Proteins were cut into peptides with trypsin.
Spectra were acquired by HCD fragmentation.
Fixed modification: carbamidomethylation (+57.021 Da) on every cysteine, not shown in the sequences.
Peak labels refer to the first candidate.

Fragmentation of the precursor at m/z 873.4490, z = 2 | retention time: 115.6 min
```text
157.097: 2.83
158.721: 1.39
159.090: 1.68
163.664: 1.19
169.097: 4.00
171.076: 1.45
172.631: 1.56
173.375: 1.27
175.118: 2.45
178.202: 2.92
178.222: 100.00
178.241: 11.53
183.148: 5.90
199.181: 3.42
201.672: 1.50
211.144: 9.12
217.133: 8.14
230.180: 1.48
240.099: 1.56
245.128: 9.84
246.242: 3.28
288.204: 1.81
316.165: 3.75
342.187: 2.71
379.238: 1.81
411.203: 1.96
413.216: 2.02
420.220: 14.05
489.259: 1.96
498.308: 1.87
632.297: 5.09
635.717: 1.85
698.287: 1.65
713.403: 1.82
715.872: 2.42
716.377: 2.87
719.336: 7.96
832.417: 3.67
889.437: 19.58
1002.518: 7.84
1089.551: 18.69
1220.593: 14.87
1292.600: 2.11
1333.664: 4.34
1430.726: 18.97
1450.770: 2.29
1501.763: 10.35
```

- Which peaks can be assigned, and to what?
  internal PA	169.097
y1	175.118
internal PL-CO	183.148
internal PL	211.144
a2	217.133
b2	245.128
b3	316.165
internal PLM	342.187
b4	413.216
y4	420.220
y6	632.297
y14 2+	715.872
y14 2+ isotope	716.377
y7	719.336
y8	832.417
y9	889.437
y10	1002.518
y11	1089.551
y12	1220.593
y13	1333.664
y14	1430.726
y15	1501.763

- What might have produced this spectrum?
  FPAPLMSLGLSPDGSTR - secure

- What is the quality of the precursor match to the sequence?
  The mass error is +0.9 ppm, as the calculated m/z is 873.4482.

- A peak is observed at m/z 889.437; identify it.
  The ion at m/z 889.437 is y9, corresponding to the last 9 residues (GLSPDGSTR), charge 1+.

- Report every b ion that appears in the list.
  b2, b3 and b4.